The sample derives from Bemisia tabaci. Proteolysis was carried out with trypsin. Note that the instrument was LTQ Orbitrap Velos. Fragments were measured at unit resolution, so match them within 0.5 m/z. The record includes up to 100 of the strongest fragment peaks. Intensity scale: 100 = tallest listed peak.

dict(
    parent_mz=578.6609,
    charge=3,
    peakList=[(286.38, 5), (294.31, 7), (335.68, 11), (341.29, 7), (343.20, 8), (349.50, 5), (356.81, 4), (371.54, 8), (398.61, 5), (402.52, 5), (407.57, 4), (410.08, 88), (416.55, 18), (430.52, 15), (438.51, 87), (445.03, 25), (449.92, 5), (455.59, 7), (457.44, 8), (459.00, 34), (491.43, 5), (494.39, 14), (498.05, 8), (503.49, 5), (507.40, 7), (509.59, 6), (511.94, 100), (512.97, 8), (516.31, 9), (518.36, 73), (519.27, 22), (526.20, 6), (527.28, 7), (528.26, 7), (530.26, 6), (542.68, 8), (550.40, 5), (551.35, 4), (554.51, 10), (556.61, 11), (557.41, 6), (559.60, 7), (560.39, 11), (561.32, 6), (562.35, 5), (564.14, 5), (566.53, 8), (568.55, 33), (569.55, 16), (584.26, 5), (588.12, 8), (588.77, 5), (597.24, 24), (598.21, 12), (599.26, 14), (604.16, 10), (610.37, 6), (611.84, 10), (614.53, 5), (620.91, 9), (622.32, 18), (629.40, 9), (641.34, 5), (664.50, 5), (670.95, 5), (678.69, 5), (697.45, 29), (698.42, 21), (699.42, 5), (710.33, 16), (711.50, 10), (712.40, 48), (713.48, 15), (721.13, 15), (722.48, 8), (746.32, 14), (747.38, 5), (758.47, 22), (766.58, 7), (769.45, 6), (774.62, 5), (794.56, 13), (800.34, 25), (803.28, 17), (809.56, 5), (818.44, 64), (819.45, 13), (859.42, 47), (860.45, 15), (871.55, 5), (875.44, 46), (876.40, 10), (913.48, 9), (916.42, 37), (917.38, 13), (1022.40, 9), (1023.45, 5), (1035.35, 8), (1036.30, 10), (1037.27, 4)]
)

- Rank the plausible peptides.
  IAREEIFGPVQSIFK
Match confidence: 90%

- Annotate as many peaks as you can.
  511.94 [y9 2+]; 410.08 [y7 2+]; 438.51 [y8 2+]; 818.44 [y7]; 712.40 [b6]; 859.42 [b7]; 875.44 [y8]; 916.42 [b8]; 459.00 [b8 2+]; 568.55 [y10 2+]; 697.45 [y12 2+]; 622.32 [y5]; 721.13 [b13 2+]; 430.52 [b7 2+]; 860.45 [b7 M+1]; 713.48 [b6 M+1]; 494.39 [y4]; 599.26 [b5]; 794.56 [b14 2+]; 917.38 [b8 M+1]; 819.45 [y7 M+1]; 611.84 [b11-H2O 2+]; 876.40 [y8 M+1]; 620.91 [b11 2+]; 507.40 [b9 2+]; 341.29 [b3]; 664.50 [b12 2+]

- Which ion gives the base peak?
  What appears at m/z 511.94 is y9 2+, namely the last 9 residues (FGPVQSIFK), charge 2+.